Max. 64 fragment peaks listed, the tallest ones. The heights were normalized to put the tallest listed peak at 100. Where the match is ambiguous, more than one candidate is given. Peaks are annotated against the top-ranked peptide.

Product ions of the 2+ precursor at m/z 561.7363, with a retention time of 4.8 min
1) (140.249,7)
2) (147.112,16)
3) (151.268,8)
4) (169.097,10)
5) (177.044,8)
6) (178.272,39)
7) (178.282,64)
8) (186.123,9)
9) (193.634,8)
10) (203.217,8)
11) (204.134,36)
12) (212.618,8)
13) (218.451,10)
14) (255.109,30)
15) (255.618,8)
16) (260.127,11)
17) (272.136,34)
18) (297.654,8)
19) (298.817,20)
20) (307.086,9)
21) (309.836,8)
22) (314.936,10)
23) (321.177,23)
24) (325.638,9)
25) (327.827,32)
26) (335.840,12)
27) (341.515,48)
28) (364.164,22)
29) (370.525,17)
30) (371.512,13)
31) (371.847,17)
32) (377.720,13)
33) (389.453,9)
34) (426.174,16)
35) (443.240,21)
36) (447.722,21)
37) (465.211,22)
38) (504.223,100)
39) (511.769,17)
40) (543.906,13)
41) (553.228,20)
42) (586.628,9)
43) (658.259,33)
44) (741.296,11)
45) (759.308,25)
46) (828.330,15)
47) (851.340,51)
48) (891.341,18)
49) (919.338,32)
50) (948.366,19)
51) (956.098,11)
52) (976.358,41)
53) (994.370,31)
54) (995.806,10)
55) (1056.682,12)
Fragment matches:
147.11,y1
186.12,y2-H2O
204.13,y2
255.11,b2-NH3
272.14,b2
364.16,y3
426.17,y7^2
465.21,y4
504.22,y8^2
553.23,prec-NH3^2
658.26,b5
741.30,b6-H2O
759.31,b6
851.34,y7
891.34,a7
919.34,b7
948.37,a8
976.36,b8
Assignment: DRPC[+57.0215]ETC[+57.0215]GK
Probability: 0.99
Mods: carbamidomethylation on C4 and carbamidomethylation on C7; Molecular formula: C42H71N15O17S2; Monoisotopic mass: 1121.4594 Da; Mass error: -1.2 ppm; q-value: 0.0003; Neutral mass: 1121.458 Da; Order taken from the database: P3-E5

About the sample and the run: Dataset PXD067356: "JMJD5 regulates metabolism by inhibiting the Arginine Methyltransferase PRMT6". The study's record names Homo sapiens and Mus musculus. The sample: genotype: JMJD5 catalytically dead mutant. Proteins were cut into peptides with trypsin. Acquisition: HCD on Orbitrap Fusion Lumos.